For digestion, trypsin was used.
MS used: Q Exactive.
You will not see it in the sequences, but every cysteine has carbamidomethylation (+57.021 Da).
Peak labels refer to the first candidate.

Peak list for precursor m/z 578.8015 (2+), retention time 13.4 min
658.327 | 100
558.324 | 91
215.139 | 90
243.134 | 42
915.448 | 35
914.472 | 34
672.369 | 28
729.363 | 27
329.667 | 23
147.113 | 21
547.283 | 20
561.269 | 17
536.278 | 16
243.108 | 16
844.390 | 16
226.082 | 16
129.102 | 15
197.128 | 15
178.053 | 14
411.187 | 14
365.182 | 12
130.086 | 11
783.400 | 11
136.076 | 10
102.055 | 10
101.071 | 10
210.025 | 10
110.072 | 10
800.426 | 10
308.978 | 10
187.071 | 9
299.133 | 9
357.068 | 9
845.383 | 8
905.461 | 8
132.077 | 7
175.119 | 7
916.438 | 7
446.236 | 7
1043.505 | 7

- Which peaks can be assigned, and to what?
  Q immonium = 101.071, E immonium = 102.055, y_1-H2O = 129.102, y_1-NH3 = 130.086, y_1 = 147.113, a_2 = 215.139, NQ internal = 243.108, b_2 = 243.134, PGGS internal = 299.133, y_6 = 558.324, y_7 = 672.369, y_8-NH3 = 783.400, y_8 = 800.426, y_9 = 914.472, y_10 = 1043.505

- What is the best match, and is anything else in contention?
  - LENQNPGGSIK, very high

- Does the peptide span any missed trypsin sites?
  No, none.

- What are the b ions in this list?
  b2.

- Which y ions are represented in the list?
  y1, y6, y7, y8, y9 and y10.

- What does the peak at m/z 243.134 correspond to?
  You are looking at b_2 at m/z 243.134, which corresponds to the first 2 residues (LE), charge 1+.